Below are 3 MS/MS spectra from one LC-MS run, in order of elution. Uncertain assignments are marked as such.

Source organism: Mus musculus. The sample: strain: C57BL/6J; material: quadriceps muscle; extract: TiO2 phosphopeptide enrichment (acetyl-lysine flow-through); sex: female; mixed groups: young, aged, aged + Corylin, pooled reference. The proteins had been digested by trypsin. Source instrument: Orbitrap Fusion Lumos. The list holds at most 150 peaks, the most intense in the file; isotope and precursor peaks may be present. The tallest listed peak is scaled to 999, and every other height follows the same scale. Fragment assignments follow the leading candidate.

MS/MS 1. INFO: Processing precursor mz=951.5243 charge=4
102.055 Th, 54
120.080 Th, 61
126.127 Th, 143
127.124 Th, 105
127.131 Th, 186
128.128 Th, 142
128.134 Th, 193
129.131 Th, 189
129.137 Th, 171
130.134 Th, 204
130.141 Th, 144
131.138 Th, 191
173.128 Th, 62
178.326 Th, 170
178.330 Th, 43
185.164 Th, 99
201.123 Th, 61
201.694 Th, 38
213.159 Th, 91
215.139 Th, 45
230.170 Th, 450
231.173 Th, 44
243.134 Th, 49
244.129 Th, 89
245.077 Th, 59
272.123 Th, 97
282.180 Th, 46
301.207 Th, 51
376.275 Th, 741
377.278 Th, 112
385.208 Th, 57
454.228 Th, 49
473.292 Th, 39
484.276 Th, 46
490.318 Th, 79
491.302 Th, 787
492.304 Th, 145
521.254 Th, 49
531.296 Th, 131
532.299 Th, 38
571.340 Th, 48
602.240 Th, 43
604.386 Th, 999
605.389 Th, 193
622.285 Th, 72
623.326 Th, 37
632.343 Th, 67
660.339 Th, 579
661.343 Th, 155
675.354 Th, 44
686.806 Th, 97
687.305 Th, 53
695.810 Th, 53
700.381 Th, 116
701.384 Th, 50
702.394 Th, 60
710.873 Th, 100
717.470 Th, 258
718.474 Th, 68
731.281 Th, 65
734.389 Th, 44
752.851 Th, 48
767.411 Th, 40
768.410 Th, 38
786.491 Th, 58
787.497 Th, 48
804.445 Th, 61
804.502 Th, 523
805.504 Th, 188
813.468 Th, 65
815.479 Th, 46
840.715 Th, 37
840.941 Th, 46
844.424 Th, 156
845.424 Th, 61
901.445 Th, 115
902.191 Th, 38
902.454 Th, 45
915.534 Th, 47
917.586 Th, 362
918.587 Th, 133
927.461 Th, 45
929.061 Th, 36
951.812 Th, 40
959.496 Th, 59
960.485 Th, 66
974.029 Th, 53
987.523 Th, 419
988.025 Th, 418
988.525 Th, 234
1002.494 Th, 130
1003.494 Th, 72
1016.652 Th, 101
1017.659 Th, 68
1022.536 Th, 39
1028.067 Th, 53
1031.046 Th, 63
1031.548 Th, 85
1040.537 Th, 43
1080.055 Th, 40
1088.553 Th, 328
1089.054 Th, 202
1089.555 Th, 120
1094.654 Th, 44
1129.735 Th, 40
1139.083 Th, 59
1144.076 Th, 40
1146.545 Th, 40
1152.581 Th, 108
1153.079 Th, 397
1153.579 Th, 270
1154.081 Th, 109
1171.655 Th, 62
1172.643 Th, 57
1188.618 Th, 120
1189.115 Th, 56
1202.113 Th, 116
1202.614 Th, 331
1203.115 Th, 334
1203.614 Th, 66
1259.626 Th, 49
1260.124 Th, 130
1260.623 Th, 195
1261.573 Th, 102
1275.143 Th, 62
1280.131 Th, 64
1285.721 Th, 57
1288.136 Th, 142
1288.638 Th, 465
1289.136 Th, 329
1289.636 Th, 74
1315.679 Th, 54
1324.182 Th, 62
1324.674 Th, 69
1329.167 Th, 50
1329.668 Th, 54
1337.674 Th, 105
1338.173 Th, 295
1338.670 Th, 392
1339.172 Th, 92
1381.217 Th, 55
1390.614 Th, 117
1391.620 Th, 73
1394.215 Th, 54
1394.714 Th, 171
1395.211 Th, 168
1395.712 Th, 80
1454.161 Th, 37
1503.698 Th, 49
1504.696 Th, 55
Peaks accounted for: 376.275 [y1], 491.302 [y2], 604.386 [y3], 717.470 [y4], 804.502 [y5], 917.586 [y6], 1016.652 [y7], 1129.735 [y8], 301.207 [b1], 531.296 [b3], 660.339 [b4], 844.424 [b6], 901.445 [b7], 1002.494 [b8], 1146.545 [b10], 1261.573 [b11], 1390.614 [b12], 1503.698 [b13], 987.523 [b15^2+], 1031.046 [b16^2+], 1088.553 [b17^2+], 1152.581 [b18^2+], 1202.113 [b19^2+], 1259.626 [b20^2+], 1288.136 [b21^2+], 1337.674 [b22^2+], 1394.215 [b23^2+], 473.292 [y2-H2O], 786.491 [y5-H2O], 1144.076 [b18-NH3^2+], 1329.167 [b22-NH3^2+], 632.343 [a4], 173.128 [int. LS-CO], 185.164 [int. VL-CO], 201.123 [int. LS], 213.159 [int. VL], 215.139 [int. EL-CO], 243.134 [int. EL], 245.077 [int. DE], 272.123 [int. VN(deam)G], 385.208 [int. N(deam)GVL], 102.055 [E immonium], 230.170 [cleaved tag], 126.127 [reporter ion], 127.124 [reporter ion], 127.131 [reporter ion], 128.128 [reporter ion], 128.134 [reporter ion], 129.131 [reporter ion], 129.137 [reporter ion], 130.134 [reporter ion], 130.141 [reporter ion], 131.138 [reporter ion], 231.173 [cleaved tag isotope], 377.278 [y1 isotope], 492.304 [y2 isotope], 532.299 [b3 isotope], 605.389 [y3 isotope], 661.343 [b4 isotope], 718.474 [y4 isotope], 787.497 [y5-H2O isotope], 805.504 [y5 isotope], 845.424 [b6 isotope], 902.454 [b7 isotope], 918.587 [y6 isotope], 988.025 [b15^2+ isotope], 988.525 [b15^2+ 2nd isotope], 1003.494 [b8 isotope], 1017.659 [y7 isotope], 1031.548 [b16^2+ isotope], 1089.054 [b17^2+ isotope], 1089.555 [b17^2+ 2nd isotope], 1260.124 [b20^2+ isotope], 1260.623 [b20^2+ 2nd isotope], 1329.668 [b22-NH3^2+ isotope], 1338.173 [b22^2+ isotope], 1338.670 [b22^2+ 2nd isotope], 1339.172 [b22^2+ 3rd isotope], 1391.620 [b12 isotope], 1394.714 [b23^2+ isotope], 1395.211 [b23^2+ 2nd isotope], 1395.712 [b23^2+ 3rd isotope], 1504.696 [b13 isotope]
Peptide candidates:
1. (tmt)-ATEEPSGTGSDELIK(tmt)SDQVN(deam)GVLVLSLLDK(tmt) (moderate, 70%)
2. (tmt)-ATEEPSGTGSDELIK(tmt)SDQ(deam)VNGVLVLSLLDK(tmt) (very low, 25%)
Species: Mus musculus
Precursor neutral mass: 3802.068 Da

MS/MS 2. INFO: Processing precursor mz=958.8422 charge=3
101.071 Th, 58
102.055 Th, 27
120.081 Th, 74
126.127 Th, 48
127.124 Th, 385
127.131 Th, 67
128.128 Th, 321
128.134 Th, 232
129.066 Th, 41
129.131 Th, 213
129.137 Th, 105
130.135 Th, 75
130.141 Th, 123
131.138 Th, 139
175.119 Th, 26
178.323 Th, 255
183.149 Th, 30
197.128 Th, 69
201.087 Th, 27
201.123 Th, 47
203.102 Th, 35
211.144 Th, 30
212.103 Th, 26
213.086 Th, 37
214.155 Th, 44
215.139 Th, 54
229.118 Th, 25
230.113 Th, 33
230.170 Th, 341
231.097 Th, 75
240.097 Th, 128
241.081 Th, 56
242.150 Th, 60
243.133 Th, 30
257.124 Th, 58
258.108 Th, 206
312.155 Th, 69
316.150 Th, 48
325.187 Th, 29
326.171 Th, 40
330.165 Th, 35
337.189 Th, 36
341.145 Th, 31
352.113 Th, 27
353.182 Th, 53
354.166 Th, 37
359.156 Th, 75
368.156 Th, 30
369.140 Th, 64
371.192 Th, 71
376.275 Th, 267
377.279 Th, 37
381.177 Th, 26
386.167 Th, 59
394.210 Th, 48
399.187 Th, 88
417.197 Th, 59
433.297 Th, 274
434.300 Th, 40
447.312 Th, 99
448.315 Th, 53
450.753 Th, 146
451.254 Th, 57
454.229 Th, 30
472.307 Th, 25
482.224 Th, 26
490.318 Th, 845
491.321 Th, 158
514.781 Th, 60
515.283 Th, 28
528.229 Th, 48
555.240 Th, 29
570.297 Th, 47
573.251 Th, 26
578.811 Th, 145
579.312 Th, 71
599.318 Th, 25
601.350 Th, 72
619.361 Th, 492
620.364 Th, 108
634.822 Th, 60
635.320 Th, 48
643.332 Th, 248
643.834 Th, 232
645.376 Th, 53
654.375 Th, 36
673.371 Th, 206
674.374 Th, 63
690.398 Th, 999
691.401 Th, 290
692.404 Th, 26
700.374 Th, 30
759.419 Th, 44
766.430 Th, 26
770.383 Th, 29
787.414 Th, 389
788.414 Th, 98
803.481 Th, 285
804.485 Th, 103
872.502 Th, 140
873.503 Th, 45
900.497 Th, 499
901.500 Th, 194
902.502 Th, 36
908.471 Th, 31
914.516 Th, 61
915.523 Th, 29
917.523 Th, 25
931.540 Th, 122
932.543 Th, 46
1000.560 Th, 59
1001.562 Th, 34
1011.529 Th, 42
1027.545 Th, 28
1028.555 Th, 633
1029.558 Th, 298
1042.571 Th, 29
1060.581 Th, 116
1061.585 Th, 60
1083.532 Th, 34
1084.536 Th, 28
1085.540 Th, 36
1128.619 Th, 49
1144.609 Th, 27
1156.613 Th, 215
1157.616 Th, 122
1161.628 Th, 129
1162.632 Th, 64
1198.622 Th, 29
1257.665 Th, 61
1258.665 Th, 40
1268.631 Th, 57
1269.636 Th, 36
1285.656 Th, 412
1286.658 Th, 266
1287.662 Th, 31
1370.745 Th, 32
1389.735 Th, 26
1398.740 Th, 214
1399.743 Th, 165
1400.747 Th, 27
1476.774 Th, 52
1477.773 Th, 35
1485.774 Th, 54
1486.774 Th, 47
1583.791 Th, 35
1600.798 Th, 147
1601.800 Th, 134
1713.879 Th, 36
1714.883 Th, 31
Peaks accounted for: 376.275 [y1], 433.297 [y2], 490.318 [y3], 619.361 [y4], 690.398 [y5], 803.481 [y6], 931.540 [y7], 1060.581 [y8], 1161.628 [y9], 1389.735 [y11], 1476.774 [y12], 673.371 [b3], 337.189 [b3^2+], 787.414 [b4], 394.210 [b4^2+], 900.497 [b5], 450.753 [b5^2+], 1028.555 [b6], 514.781 [b6^2+], 1156.613 [b7], 578.811 [b7^2+], 1285.656 [b8], 643.332 [b8^2+], 1398.740 [b9], 1485.774 [b10], 1600.798 [b11], 1713.879 [b12], 472.307 [y3-H2O], 601.350 [y4-H2O], 914.516 [y7-NH3], 1042.571 [y8-H2O], 1144.609 [y9-NH3], 770.383 [b4-NH3], 1011.529 [b6-NH3], 570.297 [b7-NH3^2+], 1268.631 [b8-NH3], 634.822 [b8-NH3^2+], 645.376 [a3], 759.419 [a4], 872.502 [a5], 1000.560 [a6], 1128.619 [a7], 1257.665 [a8], 1370.745 [a9], 197.128 [int. LT-H2O], 201.087 [int. AE], 201.123 [int. IS], 203.102 [int. TE-CO], 213.086 [int. TE-H2O], 214.155 [int. LQ-CO], 215.139 [int. LT], 229.118 [int. DL], 230.113 [int. QE-CO], 231.097 [int. TE], 240.097 [int. QE-H2O], 242.150 [int. LQ], 243.133 [int. EI], 257.124 [int. QQ], 258.108 [int. QE], 312.155 [int. EIS-H2O], 316.150 [int. ISD], 330.165 [int. EIS], 341.145 [int. TEQ-H2O], 353.182 [int. QEI-H2O], 359.156 [int. TEQ], 368.156 [int. QQE-H2O], 371.192 [int. QEI], 386.167 [int. QQE], 417.197 [int. SDLT], 101.071 [Q immonium], 102.055 [E immonium], 230.170 [cleaved tag], 126.127 [reporter ion], 127.124 [reporter ion], 127.131 [reporter ion], 128.128 [reporter ion], 128.134 [reporter ion], 129.131 [reporter ion], 129.137 [reporter ion], 130.135 [reporter ion], 130.141 [reporter ion], 131.138 [reporter ion], 377.279 [y1 isotope], 434.300 [y2 isotope], 451.254 [b5^2+ isotope], 491.321 [y3 isotope], 515.283 [b6^2+ isotope], 579.312 [b7^2+ isotope], 620.364 [y4 isotope], 635.320 [b8-NH3^2+ isotope], 643.834 [b8^2+ isotope], 674.374 [b3 isotope], 691.401 [y5 isotope], 692.404 [y5 2nd isotope], 788.414 [b4 isotope], 804.485 [y6 isotope], 873.503 [a5 isotope], 901.500 [b5 isotope], 902.502 [b5 2nd isotope], 915.523 [y7-NH3 isotope], 932.543 [y7 isotope], 1001.562 [a6 isotope], 1029.558 [b6 isotope], 1061.585 [y8 isotope], 1157.616 [b7 isotope], 1162.632 [y9 isotope], 1258.665 [a8 isotope], 1269.636 [b8-NH3 isotope], 1286.658 [b8 isotope], 1287.662 [b8 2nd isotope], 1399.743 [b9 isotope], 1400.747 [b9 2nd isotope], 1477.773 [y12 isotope], 1486.774 [b10 isotope], 1601.800 [b11 isotope], 1714.883 [b12 isotope]
Peptide candidates:
1. (tmt)-ENK(lac)NLQQEISDLTEQIAEGGK(tmt) (moderate, 75%)
Precursor neutral mass: 2873.505 Da

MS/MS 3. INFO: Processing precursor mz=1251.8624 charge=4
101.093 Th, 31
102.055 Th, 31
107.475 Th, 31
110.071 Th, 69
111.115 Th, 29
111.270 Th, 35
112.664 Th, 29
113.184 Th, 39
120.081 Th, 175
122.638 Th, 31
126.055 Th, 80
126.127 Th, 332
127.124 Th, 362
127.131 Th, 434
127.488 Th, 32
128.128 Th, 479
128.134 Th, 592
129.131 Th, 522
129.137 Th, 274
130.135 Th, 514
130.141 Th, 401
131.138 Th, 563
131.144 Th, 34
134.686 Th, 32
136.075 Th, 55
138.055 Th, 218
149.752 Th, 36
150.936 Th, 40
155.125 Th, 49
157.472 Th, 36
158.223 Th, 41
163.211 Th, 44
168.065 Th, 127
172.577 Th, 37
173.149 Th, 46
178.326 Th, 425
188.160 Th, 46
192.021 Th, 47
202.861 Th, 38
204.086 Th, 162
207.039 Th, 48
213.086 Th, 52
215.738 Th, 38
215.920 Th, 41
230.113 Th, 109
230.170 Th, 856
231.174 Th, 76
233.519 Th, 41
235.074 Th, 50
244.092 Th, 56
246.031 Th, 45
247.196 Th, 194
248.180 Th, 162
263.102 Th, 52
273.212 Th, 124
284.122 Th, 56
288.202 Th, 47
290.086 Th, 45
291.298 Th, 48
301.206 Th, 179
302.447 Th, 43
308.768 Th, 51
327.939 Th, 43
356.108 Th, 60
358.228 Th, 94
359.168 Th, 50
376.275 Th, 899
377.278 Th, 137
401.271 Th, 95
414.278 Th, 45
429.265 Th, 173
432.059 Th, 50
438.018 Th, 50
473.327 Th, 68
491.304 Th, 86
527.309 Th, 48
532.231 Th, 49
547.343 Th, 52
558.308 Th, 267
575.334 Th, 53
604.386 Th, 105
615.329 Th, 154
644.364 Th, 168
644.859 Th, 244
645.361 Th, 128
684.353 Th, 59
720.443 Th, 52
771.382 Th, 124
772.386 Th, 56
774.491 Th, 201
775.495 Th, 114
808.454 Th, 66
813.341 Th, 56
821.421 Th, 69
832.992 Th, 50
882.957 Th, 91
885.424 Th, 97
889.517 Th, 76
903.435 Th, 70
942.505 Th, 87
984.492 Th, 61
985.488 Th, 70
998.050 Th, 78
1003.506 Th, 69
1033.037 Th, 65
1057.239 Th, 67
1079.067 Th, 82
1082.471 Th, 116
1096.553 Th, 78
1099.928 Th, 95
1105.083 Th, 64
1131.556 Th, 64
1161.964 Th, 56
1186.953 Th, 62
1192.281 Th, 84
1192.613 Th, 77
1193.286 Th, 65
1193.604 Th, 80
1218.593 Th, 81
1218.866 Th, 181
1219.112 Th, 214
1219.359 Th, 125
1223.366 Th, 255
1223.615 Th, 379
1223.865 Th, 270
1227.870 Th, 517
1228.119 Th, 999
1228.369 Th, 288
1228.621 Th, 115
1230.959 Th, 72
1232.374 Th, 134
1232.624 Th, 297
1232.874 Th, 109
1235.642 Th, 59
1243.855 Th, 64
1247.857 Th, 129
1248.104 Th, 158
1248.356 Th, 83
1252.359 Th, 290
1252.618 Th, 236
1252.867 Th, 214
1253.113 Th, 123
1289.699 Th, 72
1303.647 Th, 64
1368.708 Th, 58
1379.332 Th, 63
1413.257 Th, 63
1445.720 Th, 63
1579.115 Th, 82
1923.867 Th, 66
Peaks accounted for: 376.275 [y1], 491.304 [y2], 604.386 [y3], 774.491 [y5], 889.517 [y6], 644.859 [y9^2+], 1413.257 [y20^2+], 942.505 [y20^3+], 301.206 [b1], 358.228 [b2], 429.265 [b3], 558.308 [b4], 615.329 [b5], 1082.471 [b9], 684.353 [b6-H3PO4], 771.382 [b7-H3PO4], 885.424 [b8-H3PO4], 984.492 [b9-H3PO4], 1131.556 [b10-H3PO4], 1218.593 [b11-H3PO4], 273.212 [a1], 401.271 [a3], 102.055 [E immonium], 120.081 [F immonium], 230.170 [cleaved tag], 126.127 [reporter ion], 127.124 [reporter ion], 127.131 [reporter ion], 128.128 [reporter ion], 128.134 [reporter ion], 129.131 [reporter ion], 129.137 [reporter ion], 130.135 [reporter ion], 130.141 [reporter ion], 131.138 [reporter ion], 131.144 [reporter ion], 231.174 [cleaved tag isotope], 377.278 [y1 isotope], 645.361 [y9^2+ isotope], 772.386 [b7-H3PO4 isotope], 775.495 [y5 isotope], 985.488 [b9-H3PO4 isotope]
Peptide candidates:
1. (tmt)-AGAEGS(ph)SNVFSMFDQTQIQEFK(tmt)EAFTVIDQN(deam)RDGIIDK(tmt) (low, 45%)
2. (tmt)-AGAEGS(ph)SNVFSMFDQTQIQEFK(tmt)EAFTVIDQ(deam)NRDGIIDK(tmt) (very low, 15%)
3. (tmt)-AGAEGS(ph)SNVFSMFDQTQIQ(deam)EFK(tmt)EAFTVIDQNRDGIIDK(tmt) (very low, 10%)
4. (tmt)-AGAEGS(ph)SNVFSMFDQTQIQEFK(tmt)EAFTVIDQNRDGIIDK(tmt) selected as M+1 (very low, 5%)
Precursor neutral mass: 5003.420 Da